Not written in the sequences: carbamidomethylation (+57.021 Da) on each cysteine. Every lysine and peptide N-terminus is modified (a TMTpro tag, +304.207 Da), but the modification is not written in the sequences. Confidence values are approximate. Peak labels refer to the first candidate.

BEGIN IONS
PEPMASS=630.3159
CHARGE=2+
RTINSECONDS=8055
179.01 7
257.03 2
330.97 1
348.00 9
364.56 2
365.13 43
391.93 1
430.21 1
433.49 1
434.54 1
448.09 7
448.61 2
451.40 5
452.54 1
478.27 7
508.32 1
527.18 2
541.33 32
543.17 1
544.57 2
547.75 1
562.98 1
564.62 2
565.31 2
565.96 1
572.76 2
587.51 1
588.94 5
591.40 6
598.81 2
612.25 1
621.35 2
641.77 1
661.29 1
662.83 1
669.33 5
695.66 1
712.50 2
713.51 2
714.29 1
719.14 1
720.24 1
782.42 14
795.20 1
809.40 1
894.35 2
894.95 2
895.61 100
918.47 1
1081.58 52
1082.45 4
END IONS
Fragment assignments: y1 +C 179.01, y2 +W 365.13, y3 +L 478.27, y4 +L 591.40, b3 +CGF 669.33, b4 +L 782.42, b5 +L 895.61, b6 +W 1081.58, y2-NH3 348.00, precursor-H2O^2+ 621.35, b6 M+1 1082.45
Best candidate: CGFLLWC, almost certain, 99%
Formula: C52[13C]7H87N11[15N]2O13S2
Calculated monoisotopic mass: 1258.6163 Da
Source protein: Receptor expression-enhancing protein 5 (Reep5, Q60870)
Protein's organism: Mus musculus
Precursor neutral mass: 1258.617 Da
Order taken from the database: C1-F3

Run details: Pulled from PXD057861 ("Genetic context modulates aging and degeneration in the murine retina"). The biological material was derived from Mus musculus. Recorded for this sample: material: retina; mixed conditions: nine mouse strains at 4, 12 and 18 months, both sexes, plus pooled carrier channel. Protease: trypsin. Note that the data were acquired on Orbitrap Eclipse with CID fragmentation. Expect fragment mass errors of up to 0.5 m/z.